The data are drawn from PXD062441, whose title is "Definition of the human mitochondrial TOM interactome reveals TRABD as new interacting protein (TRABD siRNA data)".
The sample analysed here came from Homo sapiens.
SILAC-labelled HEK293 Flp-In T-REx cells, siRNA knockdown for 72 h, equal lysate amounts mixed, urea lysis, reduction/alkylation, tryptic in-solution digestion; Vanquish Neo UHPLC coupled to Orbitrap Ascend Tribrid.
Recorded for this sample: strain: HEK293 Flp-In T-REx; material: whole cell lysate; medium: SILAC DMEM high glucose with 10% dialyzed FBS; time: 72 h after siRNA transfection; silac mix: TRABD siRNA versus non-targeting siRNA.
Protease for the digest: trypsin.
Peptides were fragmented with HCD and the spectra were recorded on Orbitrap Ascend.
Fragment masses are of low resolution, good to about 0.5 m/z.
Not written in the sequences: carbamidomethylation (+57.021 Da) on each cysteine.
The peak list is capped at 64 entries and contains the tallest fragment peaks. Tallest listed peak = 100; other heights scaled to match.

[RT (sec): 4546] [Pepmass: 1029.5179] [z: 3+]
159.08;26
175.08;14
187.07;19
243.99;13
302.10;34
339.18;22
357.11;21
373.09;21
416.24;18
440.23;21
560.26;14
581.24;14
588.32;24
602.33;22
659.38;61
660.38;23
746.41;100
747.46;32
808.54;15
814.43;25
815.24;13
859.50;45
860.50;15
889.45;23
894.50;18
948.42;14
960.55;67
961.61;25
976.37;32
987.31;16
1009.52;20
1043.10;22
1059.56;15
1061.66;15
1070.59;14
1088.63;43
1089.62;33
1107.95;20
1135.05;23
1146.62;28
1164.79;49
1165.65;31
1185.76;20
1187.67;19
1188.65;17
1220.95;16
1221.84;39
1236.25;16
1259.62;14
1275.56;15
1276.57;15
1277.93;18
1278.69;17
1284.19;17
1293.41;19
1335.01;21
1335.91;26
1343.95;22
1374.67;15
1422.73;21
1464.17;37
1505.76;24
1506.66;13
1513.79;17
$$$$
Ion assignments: 440.23: y_4 | 894.50: y_8 | 1009.52: y_9 +D | 1146.62: y_10 +H | 1259.62: y_11 +L | 1422.73: y_12 +Y | 1061.66: y_19^2 | 1135.05: y_20^2 +F | 1185.76: y_21^2 +T | 1236.25: y_22^2 +T | 1293.41: y_23^2 +N | 1343.95: y_24^2 +T | 187.07: b_2 +SV | 302.10: b_3 +D | 1284.19: y_23-H2O^2 | 159.08: a_2 | 588.32: a_6 | 948.42: y_17^2 or b_9-NH3
Match: SVDVTNTTFLLMAASIYLHDQNPDAALR(+10) [0.99]
PTMs: a heavy SILAC label on R28
Elemental formula: C129[13C]6H214N32[15N]4O44S
Calculated monoisotopic mass: 3085.5418 Da
Mass error: -3.2 ppm
Explained intensity: 24%
Backbone bonds with an ion: 14 of 27
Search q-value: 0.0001
Taxon: Homo sapiens
Measured neutral mass: 3085.532 Da
Residues the ladder does not order: S1-V2, L10-I16, Q21-D24, A25-R28